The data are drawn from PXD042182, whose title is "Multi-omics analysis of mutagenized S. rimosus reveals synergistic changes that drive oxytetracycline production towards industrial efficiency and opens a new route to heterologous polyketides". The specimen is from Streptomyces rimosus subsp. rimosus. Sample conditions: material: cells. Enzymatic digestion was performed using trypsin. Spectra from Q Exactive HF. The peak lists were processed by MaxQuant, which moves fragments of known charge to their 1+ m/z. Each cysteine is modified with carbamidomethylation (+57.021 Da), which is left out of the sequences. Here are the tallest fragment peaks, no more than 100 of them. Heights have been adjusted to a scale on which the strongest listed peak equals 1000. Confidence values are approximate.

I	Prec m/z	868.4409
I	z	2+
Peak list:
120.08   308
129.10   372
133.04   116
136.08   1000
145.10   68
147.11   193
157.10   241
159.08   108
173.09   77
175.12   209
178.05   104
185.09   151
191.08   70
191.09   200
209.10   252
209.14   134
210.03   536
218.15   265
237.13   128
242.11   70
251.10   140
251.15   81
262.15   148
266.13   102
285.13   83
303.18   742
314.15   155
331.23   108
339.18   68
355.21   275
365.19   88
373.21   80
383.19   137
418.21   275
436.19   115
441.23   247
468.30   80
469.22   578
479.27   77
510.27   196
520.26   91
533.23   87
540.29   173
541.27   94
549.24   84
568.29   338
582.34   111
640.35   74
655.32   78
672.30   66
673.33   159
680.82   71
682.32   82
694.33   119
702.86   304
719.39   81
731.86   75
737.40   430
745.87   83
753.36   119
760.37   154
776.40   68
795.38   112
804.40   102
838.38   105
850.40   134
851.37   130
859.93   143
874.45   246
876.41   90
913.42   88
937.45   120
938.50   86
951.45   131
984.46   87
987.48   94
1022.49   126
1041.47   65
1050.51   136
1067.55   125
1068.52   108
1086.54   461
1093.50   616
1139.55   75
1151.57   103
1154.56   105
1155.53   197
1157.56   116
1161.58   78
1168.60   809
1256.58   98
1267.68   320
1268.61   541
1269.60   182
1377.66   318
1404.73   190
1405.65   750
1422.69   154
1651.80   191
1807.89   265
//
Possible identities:
1) SPFHVTEDQINHIAK - 0.99
Modifications: none | Formula: C77H118N22O24 | Theoretical neutral mass: 1734.8689 Da | Mass error: -1.0 ppm | Backbone bonds with an ion: 12 of 14 | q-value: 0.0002 | Neutral mass: 1734.867 Da
Peak labels: y1 147.11 | y2 218.15 | y3 331.23 | y4 468.30 | y5 582.34 | y8 938.50 | y9 1067.55 | y10 1168.60 | y11 1267.68 | y12 1404.73 | y12²⁺ 702.86 | y13²⁺ 776.40 | b2 185.09 | b4 469.22 | b5 568.29 | b9 1041.47 | b10 1154.56 | b11 1268.61 | b12 1405.65 | b14²⁺ 795.38 | y1-H2O 129.10 | y9-NH3 1050.51 | y10-NH3 1151.57 | b3-H2O 314.15 | b12-H2O²⁺ 694.33 | a2 157.10 | a4 441.23 | a5 540.29 | a12 1377.66 | parent-NH3²⁺ 859.93 | int INH 365.19 | immonium F 120.08